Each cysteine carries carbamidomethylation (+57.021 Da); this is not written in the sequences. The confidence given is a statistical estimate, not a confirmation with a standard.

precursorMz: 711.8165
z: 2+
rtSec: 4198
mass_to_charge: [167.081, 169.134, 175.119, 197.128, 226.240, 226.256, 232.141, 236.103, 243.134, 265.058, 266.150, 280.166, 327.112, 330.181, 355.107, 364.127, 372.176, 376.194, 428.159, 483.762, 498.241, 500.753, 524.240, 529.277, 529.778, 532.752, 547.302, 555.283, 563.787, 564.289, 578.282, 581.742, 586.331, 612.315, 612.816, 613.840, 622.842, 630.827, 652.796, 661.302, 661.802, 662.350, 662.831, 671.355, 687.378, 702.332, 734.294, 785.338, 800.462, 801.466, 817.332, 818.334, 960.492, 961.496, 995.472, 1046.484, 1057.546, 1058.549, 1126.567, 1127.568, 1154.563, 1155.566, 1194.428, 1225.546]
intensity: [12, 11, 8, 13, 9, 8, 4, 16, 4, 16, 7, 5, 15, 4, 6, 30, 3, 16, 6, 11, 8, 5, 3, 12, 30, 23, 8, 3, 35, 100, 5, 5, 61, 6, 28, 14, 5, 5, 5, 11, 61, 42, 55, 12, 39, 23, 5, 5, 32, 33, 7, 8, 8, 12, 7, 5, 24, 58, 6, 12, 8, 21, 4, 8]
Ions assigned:
y1 +R 175.119
y4 +PM(ox)K 547.302
y6 +GT(ph) 785.338
y8 +PI 995.472
y8++ 498.241
y9++ +S(ph) 581.742
b3 +FLS(ph) 428.159
y9-H3PO4++ 532.752
b3-H3PO4 330.181
p-H3PO4++ 662.831
ID: FLS(ph)PIGT(ph)PM(ox)KR (0.90)
Modified residues: phosphorylation on S3, phosphorylation on T7 and oxidation on M9
Theoretical neutral mass: 1421.6179 Da
Bond coverage: 5 of 10
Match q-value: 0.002
Residues whose order the peaks leave open: F1-L2, P4-I5, G6-T7, P8-K10

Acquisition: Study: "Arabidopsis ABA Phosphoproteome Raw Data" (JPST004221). Organism: Arabidopsis thaliana. For digestion, trypsin was used. The instrument in this experiment was Q Exactive; ions were fragmented by HCD.